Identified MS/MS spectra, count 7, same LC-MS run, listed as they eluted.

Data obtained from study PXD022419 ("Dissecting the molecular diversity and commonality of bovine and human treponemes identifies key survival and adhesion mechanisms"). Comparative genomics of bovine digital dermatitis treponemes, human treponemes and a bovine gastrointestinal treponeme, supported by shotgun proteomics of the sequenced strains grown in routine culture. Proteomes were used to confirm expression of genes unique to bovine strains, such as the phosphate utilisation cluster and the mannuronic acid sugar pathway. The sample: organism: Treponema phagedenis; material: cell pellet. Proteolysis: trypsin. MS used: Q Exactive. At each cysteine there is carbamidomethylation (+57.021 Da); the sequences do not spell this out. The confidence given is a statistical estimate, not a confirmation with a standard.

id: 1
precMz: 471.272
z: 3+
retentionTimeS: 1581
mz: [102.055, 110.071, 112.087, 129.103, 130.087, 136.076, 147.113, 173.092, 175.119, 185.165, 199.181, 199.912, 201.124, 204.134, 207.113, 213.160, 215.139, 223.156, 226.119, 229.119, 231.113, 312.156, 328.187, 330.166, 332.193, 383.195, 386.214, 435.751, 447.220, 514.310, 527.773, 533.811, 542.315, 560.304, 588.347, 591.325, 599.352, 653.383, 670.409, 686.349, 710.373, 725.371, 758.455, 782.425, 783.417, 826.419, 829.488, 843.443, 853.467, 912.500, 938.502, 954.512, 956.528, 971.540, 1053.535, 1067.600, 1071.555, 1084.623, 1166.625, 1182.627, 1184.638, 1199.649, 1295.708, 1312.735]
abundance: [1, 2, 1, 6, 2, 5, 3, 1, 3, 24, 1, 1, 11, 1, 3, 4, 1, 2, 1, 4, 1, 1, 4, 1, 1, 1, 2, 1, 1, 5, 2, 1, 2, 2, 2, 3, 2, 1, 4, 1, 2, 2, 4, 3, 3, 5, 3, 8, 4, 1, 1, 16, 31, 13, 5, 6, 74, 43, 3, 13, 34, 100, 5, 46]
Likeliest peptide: VLDITAERPNRK (confidence 0.99)
Assignments: 147.11 y1; 514.31 y4; 670.41 y5; 435.75 y7^2+; 971.54 y8; 1084.62 y9; 1199.65 y10; 1312.74 y11; 213.16 b2; 328.19 b3; 542.32 b5; 129.10 y1-18; 130.09 y1-17; 653.38 y5-17; 782.43 y6-17; 853.47 y7-17; 954.51 y8-17; 1067.60 y9-17; 533.81 y9-18^2+; 1182.63 y10-17; 591.33 y10-18^2+; 1295.71 y11-17; 185.17 a2; 173.09 internal TA; 201.12 internal LD-28; 215.14 internal IT; 229.12 internal LD; 312.16 internal DIT-18; 330.17 internal DIT; 102.06 Imm-E; 112.09 Imm-R-17

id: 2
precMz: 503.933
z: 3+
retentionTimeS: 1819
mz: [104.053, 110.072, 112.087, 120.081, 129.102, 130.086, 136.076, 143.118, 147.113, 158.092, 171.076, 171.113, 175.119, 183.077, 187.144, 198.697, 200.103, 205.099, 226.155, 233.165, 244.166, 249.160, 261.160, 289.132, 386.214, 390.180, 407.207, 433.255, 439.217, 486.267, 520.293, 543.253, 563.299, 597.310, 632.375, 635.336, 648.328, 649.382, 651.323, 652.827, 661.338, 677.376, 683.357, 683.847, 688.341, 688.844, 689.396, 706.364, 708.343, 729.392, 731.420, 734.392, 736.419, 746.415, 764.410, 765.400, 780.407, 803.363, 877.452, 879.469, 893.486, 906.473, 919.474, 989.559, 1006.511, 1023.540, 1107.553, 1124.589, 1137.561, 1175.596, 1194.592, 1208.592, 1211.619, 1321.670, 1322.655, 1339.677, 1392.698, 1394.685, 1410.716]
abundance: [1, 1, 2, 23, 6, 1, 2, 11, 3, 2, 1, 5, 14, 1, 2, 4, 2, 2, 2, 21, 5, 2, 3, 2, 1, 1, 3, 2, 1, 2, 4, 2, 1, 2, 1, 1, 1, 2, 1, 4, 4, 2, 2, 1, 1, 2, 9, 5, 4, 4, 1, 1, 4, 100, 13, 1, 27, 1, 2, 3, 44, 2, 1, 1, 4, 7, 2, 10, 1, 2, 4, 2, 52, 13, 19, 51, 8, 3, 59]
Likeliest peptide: VAQSTSRPYITMR (confidence 0.99)
Assignments: 175.12 y1; 407.21 y3; 520.29 y4; 683.36 y5; 780.41 y6; 1023.54 y8; 1124.59 y9; 1211.62 y10; 1339.68 y11; 1410.72 y12; 171.11 b2; 158.09 y1-17; 289.13 y2-17; 390.18 y3-17; 919.47 y7-17; 1006.51 y8-17; 1107.55 y9-17; 1194.59 y10-17; 597.31 y10-18^2+; 1321.67 y11-18; 1322.66 y11-17; 661.34 y11-18^2+; 1392.70 y12-18; 143.12 a2; 200.10 internal AQ; 104.05 Imm-M; 112.09 Imm-R-17; 136.08 Imm-Y
Apparently also in the isolation window: LFGGESLKR [z=2] - 261.16 b2; 632.38 y5; 689.40 y6; 746.42 y7; 893.49 y8

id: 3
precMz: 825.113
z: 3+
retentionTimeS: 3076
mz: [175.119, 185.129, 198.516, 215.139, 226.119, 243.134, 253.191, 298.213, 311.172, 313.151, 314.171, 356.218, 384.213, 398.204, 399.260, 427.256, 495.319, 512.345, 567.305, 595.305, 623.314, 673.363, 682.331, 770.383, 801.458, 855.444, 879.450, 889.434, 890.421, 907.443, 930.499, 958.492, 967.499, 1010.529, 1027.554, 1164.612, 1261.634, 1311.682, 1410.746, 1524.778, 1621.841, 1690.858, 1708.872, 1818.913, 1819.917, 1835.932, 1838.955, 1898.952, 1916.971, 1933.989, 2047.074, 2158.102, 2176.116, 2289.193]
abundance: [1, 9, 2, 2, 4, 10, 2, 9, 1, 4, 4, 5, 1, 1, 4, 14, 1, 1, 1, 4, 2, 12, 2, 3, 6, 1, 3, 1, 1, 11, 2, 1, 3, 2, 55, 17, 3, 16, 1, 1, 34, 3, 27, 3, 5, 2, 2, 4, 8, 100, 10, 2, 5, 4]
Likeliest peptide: AILELPQSPNVFHPEKPSAVGSR (confidence 0.99)
Assignments: 175.12 y1; 673.36 y7; 801.46 y8; 930.50 y9; 1027.55 y10; 1164.61 y11; 1311.68 y12; 1410.75 y13; 1621.84 y15; 1708.87 y16; 1933.99 y18; 967.50 y18^2+; 2047.07 y19; 2176.12 y20; 2289.19 y21; 185.13 b2; 298.21 b3; 427.26 b4; 1010.53 y10-17; 1690.86 y16-18; 1818.91 y17-18; 1819.92 y17-17; 1916.97 y18-17; 958.49 y18-18^2+; 2158.10 y20-18; 399.26 a4; 215.14 internal LE-28; 226.12 internal PQ; 243.13 internal LE; 311.17 internal PNV; 313.15 internal PQS; 356.22 internal ILE; 398.20 internal SPNV; 623.31 internal PQSPNV

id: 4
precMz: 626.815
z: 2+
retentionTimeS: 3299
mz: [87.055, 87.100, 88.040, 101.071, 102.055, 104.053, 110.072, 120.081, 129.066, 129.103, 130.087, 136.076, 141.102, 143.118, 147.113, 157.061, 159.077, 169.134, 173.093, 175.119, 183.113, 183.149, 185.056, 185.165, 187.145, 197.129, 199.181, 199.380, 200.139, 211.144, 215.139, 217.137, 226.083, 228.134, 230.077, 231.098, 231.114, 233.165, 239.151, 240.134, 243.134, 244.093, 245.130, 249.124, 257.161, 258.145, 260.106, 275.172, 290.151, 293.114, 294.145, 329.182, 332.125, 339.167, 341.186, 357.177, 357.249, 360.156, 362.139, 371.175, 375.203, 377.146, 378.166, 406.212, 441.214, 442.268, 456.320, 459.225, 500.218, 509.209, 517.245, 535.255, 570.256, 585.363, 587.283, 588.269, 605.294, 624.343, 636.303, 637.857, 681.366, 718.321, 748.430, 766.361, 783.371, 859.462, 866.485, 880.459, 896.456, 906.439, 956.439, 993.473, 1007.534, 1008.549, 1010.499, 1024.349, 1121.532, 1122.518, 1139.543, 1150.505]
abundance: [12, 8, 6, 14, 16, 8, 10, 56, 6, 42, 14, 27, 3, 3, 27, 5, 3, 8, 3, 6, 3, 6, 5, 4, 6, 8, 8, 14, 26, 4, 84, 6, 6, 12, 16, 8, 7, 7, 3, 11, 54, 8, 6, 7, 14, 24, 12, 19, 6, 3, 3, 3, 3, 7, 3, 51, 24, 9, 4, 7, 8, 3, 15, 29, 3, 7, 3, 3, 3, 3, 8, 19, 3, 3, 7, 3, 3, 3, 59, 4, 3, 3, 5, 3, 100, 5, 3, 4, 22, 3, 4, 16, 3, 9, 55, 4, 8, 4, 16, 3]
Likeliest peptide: LENLFTEMQK (confidence 0.99)
Assignments: 147.11 y1; 275.17 y2; 406.21 y3; 535.26 y4; 636.30 y5; 783.37 y6; 896.46 y7; 1010.50 y8; 1139.54 y9; 243.13 b2; 357.18 b3; 129.10 y1-18; 130.09 y1-17; 257.16 y2-18; 258.15 y2-17; 517.25 y4-18; 993.47 y8-17; 1121.53 y9-18; 1122.52 y9-17; 339.17 b3-18; 215.14 a2; 329.18 a3; 200.14 internal NL-28; 226.08 internal EN-18; 228.13 internal NL; 231.10 internal TE; 231.11 internal FT-18; 244.09 internal EN; 249.12 internal FT; 260.11 internal MQ; 360.16 internal FTE-18; 362.14 internal TEM; 375.20 internal NLF; 378.17 internal FTE; 509.21 internal FTEM; 87.06 Imm-N; 101.07 Imm-Q; 102.06 Imm-E; 104.05 Imm-M; 120.08 Imm-F

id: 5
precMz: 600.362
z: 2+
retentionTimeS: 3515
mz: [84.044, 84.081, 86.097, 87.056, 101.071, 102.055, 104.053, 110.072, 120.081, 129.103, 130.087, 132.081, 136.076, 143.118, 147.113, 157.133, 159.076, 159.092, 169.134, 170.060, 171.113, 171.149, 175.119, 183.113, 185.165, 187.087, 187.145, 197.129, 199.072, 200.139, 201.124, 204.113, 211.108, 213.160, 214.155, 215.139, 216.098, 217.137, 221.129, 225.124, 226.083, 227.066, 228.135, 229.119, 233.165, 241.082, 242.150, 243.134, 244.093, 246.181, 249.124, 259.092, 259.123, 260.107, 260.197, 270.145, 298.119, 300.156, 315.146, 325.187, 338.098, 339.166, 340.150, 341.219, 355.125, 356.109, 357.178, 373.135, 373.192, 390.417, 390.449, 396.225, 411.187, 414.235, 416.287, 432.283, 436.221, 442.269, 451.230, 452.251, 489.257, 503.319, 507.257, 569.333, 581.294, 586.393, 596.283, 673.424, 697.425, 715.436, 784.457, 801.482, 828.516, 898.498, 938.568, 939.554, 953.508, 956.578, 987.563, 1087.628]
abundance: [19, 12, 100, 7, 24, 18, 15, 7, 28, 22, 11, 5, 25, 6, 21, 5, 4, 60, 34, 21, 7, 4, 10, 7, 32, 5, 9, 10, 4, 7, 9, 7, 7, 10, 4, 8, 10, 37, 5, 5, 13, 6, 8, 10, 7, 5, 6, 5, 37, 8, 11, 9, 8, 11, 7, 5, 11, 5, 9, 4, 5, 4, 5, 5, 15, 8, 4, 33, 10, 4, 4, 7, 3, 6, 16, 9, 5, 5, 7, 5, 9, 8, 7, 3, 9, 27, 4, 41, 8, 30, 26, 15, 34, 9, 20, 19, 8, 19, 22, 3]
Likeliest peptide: LVWQGIATAIK (confidence 0.99)
Assignments: 147.11 y1; 260.20 y2; 432.28 y4; 503.32 y5; 673.42 y7; 801.48 y8; 987.56 y9; 213.16 b2; 129.10 y1-18; 130.09 y1-17; 784.46 y8-17; 185.17 a2; 242.15 internal GIA; 84.04 Imm-Q-17; 84.08 Imm-K-17; 86.10 Imm-L/I; 101.07 Imm-Q; 159.09 Imm-W

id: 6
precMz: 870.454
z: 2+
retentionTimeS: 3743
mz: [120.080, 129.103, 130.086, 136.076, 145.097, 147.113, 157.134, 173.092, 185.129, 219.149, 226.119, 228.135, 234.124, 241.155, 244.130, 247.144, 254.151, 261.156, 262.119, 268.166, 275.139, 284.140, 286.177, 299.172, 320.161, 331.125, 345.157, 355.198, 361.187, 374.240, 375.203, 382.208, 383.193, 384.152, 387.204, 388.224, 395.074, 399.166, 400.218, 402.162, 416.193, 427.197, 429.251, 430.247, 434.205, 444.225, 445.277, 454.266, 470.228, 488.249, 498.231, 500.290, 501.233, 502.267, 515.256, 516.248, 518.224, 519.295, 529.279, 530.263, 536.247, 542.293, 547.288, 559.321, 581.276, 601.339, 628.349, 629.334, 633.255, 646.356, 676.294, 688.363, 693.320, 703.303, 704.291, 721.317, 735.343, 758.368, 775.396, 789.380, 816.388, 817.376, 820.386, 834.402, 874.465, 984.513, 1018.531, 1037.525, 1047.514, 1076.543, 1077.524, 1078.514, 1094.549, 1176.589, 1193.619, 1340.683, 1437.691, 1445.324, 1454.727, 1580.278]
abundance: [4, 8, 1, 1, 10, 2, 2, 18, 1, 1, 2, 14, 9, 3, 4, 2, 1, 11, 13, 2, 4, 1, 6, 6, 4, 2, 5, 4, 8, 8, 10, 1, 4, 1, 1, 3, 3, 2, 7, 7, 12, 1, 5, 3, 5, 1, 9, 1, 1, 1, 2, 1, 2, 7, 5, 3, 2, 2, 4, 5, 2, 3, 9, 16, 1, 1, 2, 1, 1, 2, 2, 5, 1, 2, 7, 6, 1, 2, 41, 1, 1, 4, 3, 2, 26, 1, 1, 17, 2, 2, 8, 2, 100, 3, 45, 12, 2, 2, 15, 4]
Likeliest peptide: TAINFVGYVSENALNK (confidence 0.99)
Assignments: 147.11 y1; 261.16 y2; 374.24 y3; 445.28 y4; 559.32 y5; 688.36 y6; 775.40 y7; 874.47 y8; 1037.53 y9; 1094.55 y10; 1193.62 y11; 1340.68 y12; 1454.73 y13; 173.09 b2; 286.18 b3; 400.22 b4; 547.29 b5; 646.36 b6; 129.10 y1-18; 130.09 y1-17; 244.13 y2-17; 542.29 y5-17; 758.37 y7-17; 1076.54 y10-18; 1077.52 y10-17; 1176.59 y11-17; 1437.69 y13-17; 268.17 b3-18; 382.21 b4-18; 383.19 b4-17; 529.28 b5-18; 530.26 b5-17; 628.35 b6-18; 629.33 b6-17; 145.10 a2; 519.30 a5; 157.13 internal AI-28; 185.13 internal AI; 219.15 internal FV-28; 228.14 internal IN; 234.12 internal NF-28; 247.14 internal FV; 262.12 internal NF; 299.17 internal AIN; 320.16 internal VGY; 331.13 internal SEN; 361.19 internal NFV; 375.20 internal INF; 402.16 internal SENA; 120.08 Imm-F; 136.08 Imm-Y

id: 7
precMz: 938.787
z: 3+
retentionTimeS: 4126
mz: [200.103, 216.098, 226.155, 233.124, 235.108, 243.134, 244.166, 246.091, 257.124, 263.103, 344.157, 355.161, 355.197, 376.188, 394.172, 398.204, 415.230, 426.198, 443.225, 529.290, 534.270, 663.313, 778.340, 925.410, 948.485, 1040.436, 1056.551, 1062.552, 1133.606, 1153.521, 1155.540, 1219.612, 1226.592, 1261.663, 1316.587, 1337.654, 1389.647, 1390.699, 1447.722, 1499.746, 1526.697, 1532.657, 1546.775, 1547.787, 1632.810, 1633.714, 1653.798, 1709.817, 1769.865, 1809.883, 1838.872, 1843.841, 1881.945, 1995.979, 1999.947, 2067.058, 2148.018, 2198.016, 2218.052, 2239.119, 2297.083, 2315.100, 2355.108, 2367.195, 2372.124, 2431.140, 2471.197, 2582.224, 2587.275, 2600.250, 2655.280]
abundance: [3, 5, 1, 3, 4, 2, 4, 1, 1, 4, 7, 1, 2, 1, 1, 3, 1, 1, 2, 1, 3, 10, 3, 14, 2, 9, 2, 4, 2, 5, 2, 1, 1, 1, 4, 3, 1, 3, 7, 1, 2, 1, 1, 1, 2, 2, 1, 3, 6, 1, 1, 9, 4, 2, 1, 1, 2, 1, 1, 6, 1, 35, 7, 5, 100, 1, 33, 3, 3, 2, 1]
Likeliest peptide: SGAQVGPAFRPITSEYLDFDEVMER (confidence 0.99)
Assignments: 534.27 y4; 663.31 y5; 778.34 y6; 925.41 y7; 1040.44 y8; 1153.52 y9; 1316.59 y10; 1532.66 y12; 1633.71 y13; 1843.84 y15; 1999.95 y16; 2218.05 y18; 2315.10 y19; 2372.12 y20; 2471.20 y21; 216.10 b3; 344.16 b4; 443.23 b5; 2297.08 y19-18; 2355.11 y20-17; 2582.22 y22-17; 426.20 b5-17; 415.23 a5; 200.10 internal AQ; 235.11 internal DF-28; 257.12 internal GAQ; 263.10 internal DF; 376.19 internal LDF